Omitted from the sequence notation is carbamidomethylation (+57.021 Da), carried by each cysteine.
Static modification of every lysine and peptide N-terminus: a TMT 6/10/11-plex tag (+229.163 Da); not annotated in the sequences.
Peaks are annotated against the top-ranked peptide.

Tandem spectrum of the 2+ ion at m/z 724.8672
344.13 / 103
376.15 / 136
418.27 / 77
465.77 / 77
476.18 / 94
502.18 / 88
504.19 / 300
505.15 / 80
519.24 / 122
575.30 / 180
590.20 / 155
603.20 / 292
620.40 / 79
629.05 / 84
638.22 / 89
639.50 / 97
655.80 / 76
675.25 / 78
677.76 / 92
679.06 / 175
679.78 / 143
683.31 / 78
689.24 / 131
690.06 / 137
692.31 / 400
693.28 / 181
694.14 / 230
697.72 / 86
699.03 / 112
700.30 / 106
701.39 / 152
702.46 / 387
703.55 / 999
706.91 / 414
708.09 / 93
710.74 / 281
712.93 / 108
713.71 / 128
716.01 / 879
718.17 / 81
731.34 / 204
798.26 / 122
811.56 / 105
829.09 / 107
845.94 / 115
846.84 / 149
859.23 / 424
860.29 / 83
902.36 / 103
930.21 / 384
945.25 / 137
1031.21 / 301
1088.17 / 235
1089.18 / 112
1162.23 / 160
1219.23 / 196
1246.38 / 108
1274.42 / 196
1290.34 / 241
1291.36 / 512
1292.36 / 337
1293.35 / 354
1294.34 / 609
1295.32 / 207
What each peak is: 418.27 is y(3), 519.24 is y(4), 590.20 is y(5), 718.17 is y(6), 945.25 is y(8), 1162.23 is y(10), 344.13 is b(2), 504.19 is b(3), 603.20 is b(4), 731.34 is b(5), 859.23 is b(6), 930.21 is b(7), 1031.21 is b(8), 1274.42 is b(10), 476.18 is a(3), 1088.17 is b(9) or y(9)-NH3, 716.01 is precursor-H2O^2, 505.15 is b(3) 13C, 860.29 is b(6) 13C
Assignment: GGCVQQATGWR
Assignment confidence: near certain, 99%
Modifications: only the fixed ones
Formula: C58[13C]4H98N19[15N]O18S
Calculated mass: 1447.7193 Da
Error: +0.4 ppm
Bonds covered: 9 of 10
Source protein: RNA-binding protein 6 (RBM6, P78332)
Order not shown by the fragments: G9-W10

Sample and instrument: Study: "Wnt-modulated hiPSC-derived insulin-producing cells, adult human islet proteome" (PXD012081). The analysed material came from Homo sapiens. Conditions of this sample: run type: fraction series; material: hiPSC-derived pancreatic endocrine cells and adult pancreatic islets (mixed in TMT pool); extract: basic pH reversed-phase peptide fraction. The peptides result from digestion with trypsin. Run on Orbitrap Fusion, fragmented with CID. MS2 resolution: low (0.5 m/z tolerance).